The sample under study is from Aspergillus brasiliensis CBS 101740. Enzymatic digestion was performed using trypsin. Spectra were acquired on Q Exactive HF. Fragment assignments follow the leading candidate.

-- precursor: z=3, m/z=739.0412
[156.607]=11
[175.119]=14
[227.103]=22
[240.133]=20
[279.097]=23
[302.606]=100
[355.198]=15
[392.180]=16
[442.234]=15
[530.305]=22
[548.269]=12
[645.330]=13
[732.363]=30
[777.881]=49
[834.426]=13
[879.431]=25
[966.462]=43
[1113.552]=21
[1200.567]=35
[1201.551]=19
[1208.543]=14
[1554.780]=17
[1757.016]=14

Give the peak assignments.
[(175.119, "y1+"), (530.305, "y4+"), (645.330, "y5+"), (732.363, "y6+"), (879.431, "y7+"), (966.462, "y8+"), (1200.567, "y10+"), (777.881, "y13++"), (834.426, "y14++"), (548.269, "b5+"), (227.103, "internal PE"), (279.097, "internal YD"), (355.198, "internal PEK"), (392.180, "internal YDL")]

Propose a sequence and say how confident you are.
{"GVYDLLPEKSFSFSDVQQR": "99%"}